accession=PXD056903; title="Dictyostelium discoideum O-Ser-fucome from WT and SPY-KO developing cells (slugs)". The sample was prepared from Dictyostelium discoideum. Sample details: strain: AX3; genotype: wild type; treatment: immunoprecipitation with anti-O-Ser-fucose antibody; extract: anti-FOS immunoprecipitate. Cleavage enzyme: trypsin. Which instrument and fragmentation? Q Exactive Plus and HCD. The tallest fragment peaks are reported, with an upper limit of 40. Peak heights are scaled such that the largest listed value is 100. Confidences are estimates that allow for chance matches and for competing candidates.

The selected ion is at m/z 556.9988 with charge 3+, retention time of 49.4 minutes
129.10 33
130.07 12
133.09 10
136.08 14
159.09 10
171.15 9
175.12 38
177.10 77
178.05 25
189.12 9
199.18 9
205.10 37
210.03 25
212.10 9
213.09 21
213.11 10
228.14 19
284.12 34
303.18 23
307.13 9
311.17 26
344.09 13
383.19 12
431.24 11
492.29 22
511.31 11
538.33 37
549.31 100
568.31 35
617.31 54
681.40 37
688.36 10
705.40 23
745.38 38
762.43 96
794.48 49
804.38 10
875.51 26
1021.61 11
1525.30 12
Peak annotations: 175.12 y1+ | 492.29 y4+ | 549.31 y5+ | 705.40 y7+ | 762.43 y8+ | 875.51 y9+ | 568.31 b5+ | 681.40 b6+ | 794.48 b7+ | 1021.61 b10+ | 511.31 b10++ | 177.10 internal GF-CO | 205.10 internal GF | 212.10 internal PN | 228.14 internal LGG | 311.17 internal PNV
Best match: [Acetyl]-SKPNVLILGGVGFIGR (99%)
Theoretical neutral mass: 1667.9723 Da; Error: +1.4 ppm; Matched intensity: 58%; Bonds covered: 9 of 15; Protein match: NAD-dependent epimerase/dehydratase family protein (DDB_G0276473, Q86HU8); Taxon: Dictyostelium discoideum; Measured neutral mass: 1667.975 Da; Order taken from the database: S1-V5, F13-G15